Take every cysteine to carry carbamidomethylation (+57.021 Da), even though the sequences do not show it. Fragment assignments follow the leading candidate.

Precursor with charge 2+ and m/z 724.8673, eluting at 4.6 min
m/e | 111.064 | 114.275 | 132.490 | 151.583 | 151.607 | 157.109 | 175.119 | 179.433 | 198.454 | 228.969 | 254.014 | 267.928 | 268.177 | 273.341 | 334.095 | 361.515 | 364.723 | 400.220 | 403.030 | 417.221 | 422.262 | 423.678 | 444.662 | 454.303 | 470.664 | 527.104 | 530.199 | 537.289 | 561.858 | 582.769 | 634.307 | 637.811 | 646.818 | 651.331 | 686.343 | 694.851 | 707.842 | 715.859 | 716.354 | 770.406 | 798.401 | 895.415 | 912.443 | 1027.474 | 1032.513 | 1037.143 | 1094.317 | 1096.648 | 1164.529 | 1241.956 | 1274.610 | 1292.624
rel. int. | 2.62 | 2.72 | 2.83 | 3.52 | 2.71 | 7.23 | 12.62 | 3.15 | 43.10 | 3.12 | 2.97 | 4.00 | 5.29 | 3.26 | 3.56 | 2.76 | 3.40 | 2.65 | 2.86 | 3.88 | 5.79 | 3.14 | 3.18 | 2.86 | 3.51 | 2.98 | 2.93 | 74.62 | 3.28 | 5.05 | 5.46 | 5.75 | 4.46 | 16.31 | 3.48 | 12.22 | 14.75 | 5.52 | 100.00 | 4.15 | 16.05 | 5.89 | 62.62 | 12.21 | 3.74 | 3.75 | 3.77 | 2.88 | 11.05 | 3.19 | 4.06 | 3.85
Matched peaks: 716.354: p-NH3^2+, 537.289: b4, 912.443: y7, 651.331: b5, 798.401: b6, 175.119: y1, 1027.474: y8, 1164.529: y9, 157.109: y1-H2O, 895.415: y7-NH3, 422.262: b3, 637.811: b10^2+, 715.859: p-H2O^2+, 634.307: b5-NH3, 268.177: b2-NH3, 582.769: y9^2+, 646.818: y10^2+, 770.406: a6, 1274.610: b10, 417.221: y3, 1292.624: y10, 1032.513: b8
Top hit: RKHDNFPHNQR 0.99
Molecular formula: C61H93N25O17; Calculated mass: 1447.7181 Da; Intensity explained: 71%; Cleavages seen: 8 of 10; Source protein: Translin-associated protein X (TSNAX, Q99598); Organism: Homo sapiens; Measured neutral mass: 1447.720 Da; Order not fixed by the main ion series: P7-H8, N9-Q10

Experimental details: Species sampled: Homo sapiens. Sample details: strain: HEK293; material: cells; fraction: 12. The digest was prepared with trypsin. MS2 fragmentation method: HCD.